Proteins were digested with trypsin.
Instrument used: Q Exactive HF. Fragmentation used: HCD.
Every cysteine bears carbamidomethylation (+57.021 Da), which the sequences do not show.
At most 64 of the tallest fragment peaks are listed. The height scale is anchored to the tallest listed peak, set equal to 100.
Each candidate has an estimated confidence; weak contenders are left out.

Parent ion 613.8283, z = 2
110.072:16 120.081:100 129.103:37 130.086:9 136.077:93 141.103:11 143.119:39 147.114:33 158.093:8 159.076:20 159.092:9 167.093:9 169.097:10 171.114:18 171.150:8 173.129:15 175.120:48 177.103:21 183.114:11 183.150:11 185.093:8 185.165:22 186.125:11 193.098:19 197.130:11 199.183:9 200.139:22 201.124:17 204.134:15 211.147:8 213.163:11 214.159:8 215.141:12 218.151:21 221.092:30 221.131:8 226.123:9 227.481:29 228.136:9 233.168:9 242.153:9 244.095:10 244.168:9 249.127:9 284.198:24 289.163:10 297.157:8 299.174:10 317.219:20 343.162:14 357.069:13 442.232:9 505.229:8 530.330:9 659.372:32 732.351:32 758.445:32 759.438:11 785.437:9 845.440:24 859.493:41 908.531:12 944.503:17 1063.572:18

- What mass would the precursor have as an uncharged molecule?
  Take the m/z, subtract 1.00728, multiply what remains by 2, and you get 1225.642 Da.

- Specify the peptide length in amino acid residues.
  The peptide has 11 residues.

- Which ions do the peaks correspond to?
  y1+ +K: 147.11
y2+ +A: 218.15
y3+ +V: 317.22
y5+ +NV: 530.33
y6+ +E: 659.37
y7+ +V: 758.45
y8+ +T: 859.49
y10+ +GF: 1063.57
b2+ +YG: 221.09
y1-H2O+: 129.10
y1-NH3+: 130.09
y2-H2O+: 200.14
y2-NH3+: 201.12
a2+: 193.10
int(VEN): 343.16
int(VENV): 442.23
F immonium: 120.08
Y immonium: 136.08

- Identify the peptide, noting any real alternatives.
  YGFTVENVVAK - very strong